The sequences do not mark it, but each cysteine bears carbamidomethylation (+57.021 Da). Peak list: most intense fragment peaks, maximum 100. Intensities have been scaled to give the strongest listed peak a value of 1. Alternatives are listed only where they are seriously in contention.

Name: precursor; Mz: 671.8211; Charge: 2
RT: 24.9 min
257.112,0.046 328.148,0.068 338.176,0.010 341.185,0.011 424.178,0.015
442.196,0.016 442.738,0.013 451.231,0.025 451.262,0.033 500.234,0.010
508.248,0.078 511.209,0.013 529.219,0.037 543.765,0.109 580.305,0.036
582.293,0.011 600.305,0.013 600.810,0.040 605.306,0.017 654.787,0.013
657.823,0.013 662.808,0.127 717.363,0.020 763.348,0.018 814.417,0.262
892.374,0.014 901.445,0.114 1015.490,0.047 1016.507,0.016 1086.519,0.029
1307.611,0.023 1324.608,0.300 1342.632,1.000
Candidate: [Formyl]-DIANSPHELYR
Estimated confidence: 80%
Marked peaks: 1342.632 precursor, 814.417 y6, 662.808 precursor-H2O(2+), 901.445 y7, 543.765 y9(2+), 508.248 y8(2+), 328.148 b3, 1015.490 y8, 257.112 b2, 529.219 b5, 580.305 y4, 451.262 y3, 1086.519 y9, 451.231 y7(2+), 717.363 y5, 442.196 b4, 424.178 b4-H2O, 892.374 b8, 511.209 b5-H2O, 600.305 y10(2+), 338.176 y2

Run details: Species of origin: Mus musculus. Recorded for this sample: health: AL amyloidosis; material: heart; extract: purified amyloid fibrils. Protease for the digest: trypsin. MS/MS acquired on timsTOF Pro 2.